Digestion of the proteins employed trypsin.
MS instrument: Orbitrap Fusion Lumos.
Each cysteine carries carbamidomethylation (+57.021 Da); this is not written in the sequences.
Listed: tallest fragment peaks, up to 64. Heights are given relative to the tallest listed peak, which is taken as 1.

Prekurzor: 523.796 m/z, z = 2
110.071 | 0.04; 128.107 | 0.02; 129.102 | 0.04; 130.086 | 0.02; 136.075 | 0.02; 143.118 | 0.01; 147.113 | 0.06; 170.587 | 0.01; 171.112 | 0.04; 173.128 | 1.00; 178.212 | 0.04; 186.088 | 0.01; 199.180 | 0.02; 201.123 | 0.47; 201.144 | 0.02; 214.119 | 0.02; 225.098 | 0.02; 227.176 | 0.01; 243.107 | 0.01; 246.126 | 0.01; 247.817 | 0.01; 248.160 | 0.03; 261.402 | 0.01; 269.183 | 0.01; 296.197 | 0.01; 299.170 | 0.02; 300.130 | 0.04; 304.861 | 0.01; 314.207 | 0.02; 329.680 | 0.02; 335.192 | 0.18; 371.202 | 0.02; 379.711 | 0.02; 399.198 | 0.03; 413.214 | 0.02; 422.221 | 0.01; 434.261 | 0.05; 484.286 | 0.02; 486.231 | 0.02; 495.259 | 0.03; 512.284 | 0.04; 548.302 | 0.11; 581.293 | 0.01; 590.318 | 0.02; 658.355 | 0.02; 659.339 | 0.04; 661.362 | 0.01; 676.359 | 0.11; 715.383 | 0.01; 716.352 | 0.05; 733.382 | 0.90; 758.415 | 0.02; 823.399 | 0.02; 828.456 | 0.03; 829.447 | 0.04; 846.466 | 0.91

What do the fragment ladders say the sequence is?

The precursor at m/z 523.796 with charge 2+ has a neutral mass of 1045.577 Da.

In the y series, reading runs from the C-terminus and begins at water plus a proton (19.018):
y1 147.113: +128.095 = K
y2 248.160: +101.047 = T
y3 335.192: +87.032 = S
y4 434.261: +99.069 = V
y5 548.302: +114.041 = N
y6 676.359: +128.057 = Q
y7 733.382: +57.023 = G
y8 846.466: +113.084 = L/I
Subtract the last y ion from the whole peptide (MH+): 200.12 = a mass that would fit L/I + S, or T + V

b series, read from the N-terminus, starting from a proton (1.007):
b2 201.123: +200.116 = a mass that would fit L/I + S, or T + V
b3 314.207: +113.084 = L/I

These steps get as far as (200.116 Da)LGQNVSTK, leaving the gaps open. Mass does not tell L from I, so L stands for either.

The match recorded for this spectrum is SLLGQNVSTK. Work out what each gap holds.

200.116 Da is SL, whose residues add up to 200.116.
Whole peptide: calculated 1045.577 Da, measured 1045.577.

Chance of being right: 0.99
What each peak is: 147.113 is y1, 248.160 is y2, 335.192 is y3, 434.261 is y4, 548.302 is y5, 676.359 is y6, 733.382 is y7, 846.466 is y8, 201.123 is b2, 314.207 is b3, 129.102 is y1-H2O, 130.086 is y1-NH3, 658.355 is y6-H2O, 659.339 is y6-NH3, 329.680 is y6-H2O 2+, 716.352 is y7-NH3, 828.456 is y8-H2O, 829.447 is y8-NH3, 296.197 is b3-H2O, 173.128 is a2, 143.118 is int. LG-CO, 171.112 is int. LG, 186.088 is int. GQ, 199.180 is int. LL-CO, 214.119 is int. NV, 227.176 is int. LL, 243.107 is int. QN, 299.170 is int. LGQ, 300.130 is int. GQN, 399.198 is int. GQNV, 413.214 is int. LGQN